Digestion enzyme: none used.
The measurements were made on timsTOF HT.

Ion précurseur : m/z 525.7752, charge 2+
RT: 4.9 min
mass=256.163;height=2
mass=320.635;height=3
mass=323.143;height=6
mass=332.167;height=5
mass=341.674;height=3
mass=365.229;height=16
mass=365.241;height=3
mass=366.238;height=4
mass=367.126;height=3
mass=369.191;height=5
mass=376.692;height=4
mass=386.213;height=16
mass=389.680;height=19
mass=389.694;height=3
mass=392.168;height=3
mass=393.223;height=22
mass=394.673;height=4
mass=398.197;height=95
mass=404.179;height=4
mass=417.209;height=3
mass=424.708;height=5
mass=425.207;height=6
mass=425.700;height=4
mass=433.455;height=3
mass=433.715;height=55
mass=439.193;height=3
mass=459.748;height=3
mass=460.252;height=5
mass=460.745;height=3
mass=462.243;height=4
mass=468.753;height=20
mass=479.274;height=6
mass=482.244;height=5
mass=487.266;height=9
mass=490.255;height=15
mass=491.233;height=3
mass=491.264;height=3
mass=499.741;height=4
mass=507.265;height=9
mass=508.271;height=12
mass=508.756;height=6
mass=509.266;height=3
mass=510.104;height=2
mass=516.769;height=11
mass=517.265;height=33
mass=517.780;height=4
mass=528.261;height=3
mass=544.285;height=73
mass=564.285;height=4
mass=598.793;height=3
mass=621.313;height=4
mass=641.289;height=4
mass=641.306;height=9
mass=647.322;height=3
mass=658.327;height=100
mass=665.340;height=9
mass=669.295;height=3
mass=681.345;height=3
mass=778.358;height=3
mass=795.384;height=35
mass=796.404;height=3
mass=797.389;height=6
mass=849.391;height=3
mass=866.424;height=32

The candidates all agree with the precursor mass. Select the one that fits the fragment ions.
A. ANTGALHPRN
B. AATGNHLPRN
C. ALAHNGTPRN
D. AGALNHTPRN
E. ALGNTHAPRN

C, i.e. ALAHNGTPRN.

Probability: 99%
Assignments: [(256.163, "b3"), (323.143, "internal AHN"), (365.229, "a4"), (369.191, "y3-17"), (386.213, "y3"), (389.680, "y7-17^2"), (393.223, "b4"), (398.197, "y7^2"), (424.708, "y8-18^2"), (425.207, "y8-17^2"), (433.715, "y8^2"), (459.748, "b9^2"), (479.274, "a5"), (487.266, "y4"), (490.255, "y9^2"), (507.265, "b5"), (516.769, "prec-18^2"), (517.265, "prec-17^2"), (544.285, "y5"), (564.285, "b6"), (641.306, "y6-17"), (647.322, "b7-18"), (658.327, "y6"), (665.340, "b7"), (778.358, "y7-17"), (795.384, "y7"), (849.391, "y8-17"), (866.424, "y8")]